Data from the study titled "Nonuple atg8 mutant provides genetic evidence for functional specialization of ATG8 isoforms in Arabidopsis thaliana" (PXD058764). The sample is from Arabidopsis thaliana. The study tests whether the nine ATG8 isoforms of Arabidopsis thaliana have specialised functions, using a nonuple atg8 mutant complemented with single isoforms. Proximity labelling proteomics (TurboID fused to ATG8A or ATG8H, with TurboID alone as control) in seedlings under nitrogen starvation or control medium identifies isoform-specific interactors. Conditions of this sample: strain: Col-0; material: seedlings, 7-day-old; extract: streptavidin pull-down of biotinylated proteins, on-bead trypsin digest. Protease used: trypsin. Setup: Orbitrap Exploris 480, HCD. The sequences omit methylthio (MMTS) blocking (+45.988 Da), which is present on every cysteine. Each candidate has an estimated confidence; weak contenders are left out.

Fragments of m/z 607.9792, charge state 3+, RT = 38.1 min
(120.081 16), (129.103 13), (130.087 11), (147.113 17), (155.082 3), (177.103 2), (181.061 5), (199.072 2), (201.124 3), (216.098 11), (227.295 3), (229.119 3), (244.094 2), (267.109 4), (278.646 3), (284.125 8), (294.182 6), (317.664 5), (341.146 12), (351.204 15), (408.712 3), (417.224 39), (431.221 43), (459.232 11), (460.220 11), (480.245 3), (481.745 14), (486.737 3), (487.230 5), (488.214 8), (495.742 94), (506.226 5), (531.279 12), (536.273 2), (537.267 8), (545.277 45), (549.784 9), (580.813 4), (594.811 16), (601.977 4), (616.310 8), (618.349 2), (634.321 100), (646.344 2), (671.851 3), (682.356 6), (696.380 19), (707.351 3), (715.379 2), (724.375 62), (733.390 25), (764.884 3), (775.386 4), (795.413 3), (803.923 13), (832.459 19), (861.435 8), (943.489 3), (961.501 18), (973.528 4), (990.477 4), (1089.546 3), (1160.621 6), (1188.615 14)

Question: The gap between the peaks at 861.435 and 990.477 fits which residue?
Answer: Gap of 129.042 observed, consistent with residue mass 129.043 for glutamate (E).

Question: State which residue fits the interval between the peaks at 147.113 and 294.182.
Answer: The spacing of 147.069 matches phenylalanine (F), whose residue mass is 147.068.

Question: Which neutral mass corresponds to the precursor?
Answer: 1820.916 Da, which is the difference m/z − 1.00728 multiplied by 3.

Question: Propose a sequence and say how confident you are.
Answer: SQSRPPAHEVVPGEGFK
ID confidence: confident, 99%

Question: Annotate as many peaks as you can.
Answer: y1 147.113; y2 294.182; y3 351.204; y4 480.245; y5 537.267; y6 634.321; y6++ 317.664; y7 733.390; y8 832.459; y9 961.501; y10++ 549.784; y13++ 682.356; y15++ 803.923; b2 216.098; b4 459.232; b5++ 278.646; b7 724.375; b8 861.435; b8++ 431.221; b9 990.477; b9++ 495.742; b10 1089.546; b10++ 545.277; b11 1188.615; b11++ 594.811; b13++ 671.851; b15++ 764.884; y1-H2O 129.103; y1-NH3 130.087; y6-H2O 616.310; y7-H2O 715.379; y9-H2O 943.489; y15-NH3++ 795.413; b2-NH3 199.072; b7-NH3 707.351; b9-H2O++ 486.737; b9-NH3++ 487.230; b10-H2O++ 536.273; a7 696.380; a11 1160.621; p-H2O+++ 601.977; int(PG) 155.082; int(EV-CO) 201.124; int(EV) 229.119; int(GEG) 244.094; int(HE) 267.109; int(PGE) 284.125; int(PGEG) 341.146; int(PGEGF) 488.214; imm(F) 120.081

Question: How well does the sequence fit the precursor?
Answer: The computed m/z is 607.9796; the error is therefore -0.6 ppm.

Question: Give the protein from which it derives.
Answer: Nucleolar GTP-binding protein 1 (At1g50920, Q9C6I8), residues 602 to 618 (other genes whose proteins hold it: 1).

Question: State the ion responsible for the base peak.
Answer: You are looking at y6 at m/z 634.321, which corresponds to the last 6 residues (PGEGFK), charge 1+.